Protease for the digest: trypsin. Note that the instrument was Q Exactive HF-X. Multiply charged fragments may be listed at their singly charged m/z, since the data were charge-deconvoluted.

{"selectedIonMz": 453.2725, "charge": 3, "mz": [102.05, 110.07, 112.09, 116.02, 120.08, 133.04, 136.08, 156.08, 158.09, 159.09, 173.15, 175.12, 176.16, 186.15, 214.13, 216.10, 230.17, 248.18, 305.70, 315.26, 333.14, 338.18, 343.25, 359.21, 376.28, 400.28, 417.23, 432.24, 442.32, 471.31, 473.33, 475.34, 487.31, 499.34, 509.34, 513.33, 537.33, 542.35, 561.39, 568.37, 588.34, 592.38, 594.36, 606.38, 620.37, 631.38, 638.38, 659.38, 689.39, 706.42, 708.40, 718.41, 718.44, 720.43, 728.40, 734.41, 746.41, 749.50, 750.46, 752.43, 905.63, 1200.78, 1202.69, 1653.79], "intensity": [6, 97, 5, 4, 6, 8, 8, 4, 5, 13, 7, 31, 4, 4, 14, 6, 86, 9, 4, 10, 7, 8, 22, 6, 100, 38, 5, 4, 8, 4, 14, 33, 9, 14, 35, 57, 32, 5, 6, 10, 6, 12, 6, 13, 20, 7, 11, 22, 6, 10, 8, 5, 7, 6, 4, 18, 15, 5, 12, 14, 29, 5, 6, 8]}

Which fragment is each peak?
376.28 y1, 110.07 H immonium, 230.17 whole tag, 400.28 b2, 509.34 a3, 475.34 y2, 537.33 b3, 343.25 b1, 620.37 b4-H2O, 734.41 b5-H2O, 752.43 b5, 606.38 y3, 638.38 b4, 315.26 a1, 720.43 y4, 216.10 internal TN

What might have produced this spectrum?
(+229.16)-IGHTNMVK(+229.16)
Posterior probability: 0.99
Not ruled out: none found

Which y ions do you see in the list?
y1, y2, y3 and y4.

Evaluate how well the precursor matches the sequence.
Against the calculated m/z of 453.2724, the error is +0.2 ppm.